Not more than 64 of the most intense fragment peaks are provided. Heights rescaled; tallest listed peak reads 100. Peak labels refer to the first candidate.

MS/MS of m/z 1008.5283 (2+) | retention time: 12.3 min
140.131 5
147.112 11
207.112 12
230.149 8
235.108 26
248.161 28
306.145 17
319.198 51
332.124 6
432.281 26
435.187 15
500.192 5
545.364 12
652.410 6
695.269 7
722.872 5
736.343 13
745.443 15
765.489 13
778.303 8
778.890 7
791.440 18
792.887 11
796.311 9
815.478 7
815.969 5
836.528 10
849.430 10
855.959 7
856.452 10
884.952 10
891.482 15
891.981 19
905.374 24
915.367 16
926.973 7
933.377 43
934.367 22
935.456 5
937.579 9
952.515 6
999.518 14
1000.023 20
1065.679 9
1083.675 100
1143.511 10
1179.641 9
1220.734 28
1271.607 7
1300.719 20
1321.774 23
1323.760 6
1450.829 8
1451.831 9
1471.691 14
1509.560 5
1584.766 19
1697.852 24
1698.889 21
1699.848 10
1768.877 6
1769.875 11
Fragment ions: 147.112 y1 | 207.112 a2 | 230.149 y2-H2O | 235.108 b2 | 248.161 y2 | 306.145 b3 | 319.198 y3 | 332.124 internal AEM | 432.281 y4 | 435.187 b4 | 545.364 y5 | 695.269 b6 | 736.343 b13^2 | 745.443 y7 | 778.303 b7-H2O | 791.440 y14^2 | 792.887 b14^2 | 796.311 b7 | 849.430 b15^2 | 855.959 y15^2 | 884.952 b16^2 | 891.482 y16^2 | 891.981 y16^2 M+1 | 905.374 a8 | 915.367 b8-H2O | 933.377 b8 | 999.518 precursor-H2O^2 | 1000.023 precursor-NH3^2 | 1083.675 y10 | 1143.511 b10 | 1220.734 y11 | 1271.607 b11 | 1321.774 y12 | 1450.829 y13 | 1451.831 y13 M+1 | 1471.691 b13 | 1584.766 b14 | 1697.852 b15 | 1768.877 b16 | 1769.875 b16 M+1
Best match: YAAEMETHPLKAEIIATK
Posterior probability: 99%
Modifications: none
Chemical formula: C90H146N22O28S
Theoretical neutral mass: 2015.0398 Da
Precursor error: +1.1 ppm
Intensity explained: 78%
Cleavages seen: 14 of 17
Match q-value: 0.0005
Measured neutral mass: 2015.042 Da

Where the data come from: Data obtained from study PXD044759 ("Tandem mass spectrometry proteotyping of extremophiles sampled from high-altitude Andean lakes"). Digested with trypsin. Note that the instrument was Q Exactive HF.